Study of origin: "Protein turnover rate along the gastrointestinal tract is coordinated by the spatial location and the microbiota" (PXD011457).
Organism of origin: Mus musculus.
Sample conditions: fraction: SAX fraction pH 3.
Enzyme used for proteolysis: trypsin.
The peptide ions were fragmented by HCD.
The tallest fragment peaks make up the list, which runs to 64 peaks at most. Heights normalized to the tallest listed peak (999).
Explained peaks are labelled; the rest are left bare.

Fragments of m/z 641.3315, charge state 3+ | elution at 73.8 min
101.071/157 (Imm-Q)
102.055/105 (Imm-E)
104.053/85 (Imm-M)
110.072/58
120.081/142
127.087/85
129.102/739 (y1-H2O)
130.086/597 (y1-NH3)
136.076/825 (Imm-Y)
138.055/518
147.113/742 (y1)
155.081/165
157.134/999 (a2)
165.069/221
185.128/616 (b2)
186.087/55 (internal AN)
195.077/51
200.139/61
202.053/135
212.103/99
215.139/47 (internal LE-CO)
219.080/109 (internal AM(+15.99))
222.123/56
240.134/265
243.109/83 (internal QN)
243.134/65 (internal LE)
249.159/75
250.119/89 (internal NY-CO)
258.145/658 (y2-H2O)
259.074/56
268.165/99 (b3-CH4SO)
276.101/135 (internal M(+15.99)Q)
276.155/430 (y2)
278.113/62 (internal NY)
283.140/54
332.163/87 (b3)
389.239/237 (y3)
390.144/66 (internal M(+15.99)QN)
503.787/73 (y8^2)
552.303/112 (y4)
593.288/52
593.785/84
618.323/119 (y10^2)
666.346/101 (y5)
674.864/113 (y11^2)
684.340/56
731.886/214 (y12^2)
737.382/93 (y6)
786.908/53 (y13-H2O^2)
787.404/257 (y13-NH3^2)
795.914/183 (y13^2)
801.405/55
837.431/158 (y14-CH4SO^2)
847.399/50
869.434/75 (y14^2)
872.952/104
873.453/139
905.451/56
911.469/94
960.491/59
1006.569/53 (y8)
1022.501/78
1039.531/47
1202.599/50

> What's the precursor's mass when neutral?
Result 1920.973 Da; calc: (m/z − 1.00728) × 3.

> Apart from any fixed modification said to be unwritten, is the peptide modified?
Yes, namely oxidation on M3.

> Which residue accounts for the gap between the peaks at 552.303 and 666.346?
Subtraction gives 114.043, which matches the residue mass of asparagine (N) (114.043).

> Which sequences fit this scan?
LAM(+15.99)QNLNDRLANYLEK
Match confidence: confident, 99%

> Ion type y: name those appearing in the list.
y1, y2, y3, y4, y5, y6, y8, y10, y11, y12, y13 and y14.

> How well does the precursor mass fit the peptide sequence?
The calculated value is m/z 641.3315, and the resulting error is 0.0 ppm.